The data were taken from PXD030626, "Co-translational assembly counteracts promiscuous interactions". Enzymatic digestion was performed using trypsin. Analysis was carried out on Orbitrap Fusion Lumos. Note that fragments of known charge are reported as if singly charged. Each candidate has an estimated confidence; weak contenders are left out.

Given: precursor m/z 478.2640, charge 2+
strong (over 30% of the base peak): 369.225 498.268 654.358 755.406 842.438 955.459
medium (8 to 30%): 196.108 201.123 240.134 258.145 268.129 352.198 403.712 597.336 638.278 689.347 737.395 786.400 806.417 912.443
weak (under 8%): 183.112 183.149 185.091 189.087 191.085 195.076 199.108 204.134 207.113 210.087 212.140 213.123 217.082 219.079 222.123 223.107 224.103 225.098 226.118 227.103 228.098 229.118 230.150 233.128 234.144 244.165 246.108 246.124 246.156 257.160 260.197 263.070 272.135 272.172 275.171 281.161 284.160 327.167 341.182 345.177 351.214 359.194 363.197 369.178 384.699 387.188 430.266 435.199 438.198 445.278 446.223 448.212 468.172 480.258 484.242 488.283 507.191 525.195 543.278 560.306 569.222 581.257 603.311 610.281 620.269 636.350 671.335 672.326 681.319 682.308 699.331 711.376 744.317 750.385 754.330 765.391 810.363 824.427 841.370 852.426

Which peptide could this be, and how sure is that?
1. LSTGVEPPR	high, 99%

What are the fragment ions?
183.112 (b2-H2O+); 189.087 (ST internal); 199.108 (EP-CO internal); 201.123 (b2+); 227.103 (EP internal); 228.098 (STG-H2O internal); 229.118 (VE internal); 240.134 (TGV-H2O internal); 246.108 (STG internal); 258.145 (TGV internal); 272.172 (y2+); 284.160 (b3-H2O+); 341.182 (b4-H2O+); 345.177 (STGV internal); 351.214 (y3-H2O+); 352.198 (y3-NH3+); 359.194 (b4+); 369.225 (y3+); 387.188 (TGVE internal); 480.258 (y4-H2O+); 498.268 (y4+); 597.336 (y5+); 636.350 (y6-H2O+); 654.358 (y6+); 737.395 (y7-H2O+); 755.406 (y7+); 824.427 (y8-H2O+); 842.438 (y8+)

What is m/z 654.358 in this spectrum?
m/z 654.358 is due to y6+, that is, the last 6 residues (GVEPPR), charge 1+.

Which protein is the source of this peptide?
Ribosome biogenesis ATPase RIX7 (RIX7, Q07844), residues 232 to 240.

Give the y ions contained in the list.
y2, y3, y4, y5, y6, y7 and y8.